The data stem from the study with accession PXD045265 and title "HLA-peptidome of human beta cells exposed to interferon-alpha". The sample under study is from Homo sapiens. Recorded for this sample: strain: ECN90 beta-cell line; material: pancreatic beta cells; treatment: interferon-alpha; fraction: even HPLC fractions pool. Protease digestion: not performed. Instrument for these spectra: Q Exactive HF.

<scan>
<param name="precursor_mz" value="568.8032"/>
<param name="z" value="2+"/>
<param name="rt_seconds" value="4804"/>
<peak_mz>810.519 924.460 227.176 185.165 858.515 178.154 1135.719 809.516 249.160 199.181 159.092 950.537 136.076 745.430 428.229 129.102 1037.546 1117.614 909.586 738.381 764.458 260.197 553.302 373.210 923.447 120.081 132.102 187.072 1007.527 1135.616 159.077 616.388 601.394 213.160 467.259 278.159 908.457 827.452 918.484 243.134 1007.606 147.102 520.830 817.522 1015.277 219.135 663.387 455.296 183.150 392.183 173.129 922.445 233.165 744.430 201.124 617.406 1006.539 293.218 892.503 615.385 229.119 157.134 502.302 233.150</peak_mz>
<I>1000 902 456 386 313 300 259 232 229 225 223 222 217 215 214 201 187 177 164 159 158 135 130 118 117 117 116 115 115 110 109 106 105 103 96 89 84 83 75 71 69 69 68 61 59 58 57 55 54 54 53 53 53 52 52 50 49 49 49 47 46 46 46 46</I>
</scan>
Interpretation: GEWYEVLKI - high, 99%
Molecular formula: C55H81N11O15
Theoretical neutral mass: 1135.5914 Da
Bond coverage: 5 of 8
Precursor neutral mass: 1135.592 Da
Stretches of unproven order: G1-E2, E5-L7
Fragment matches: 132.102 -> y(1) | 136.076 -> immonium Y | 159.077 -> a(2) | 159.092 -> immonium W | 187.072 -> b(2) | 260.197 -> y(2) | 467.259 -> y(7)-17^2+ | 601.394 -> y(5) | 764.458 -> y(6) | 950.537 -> y(7)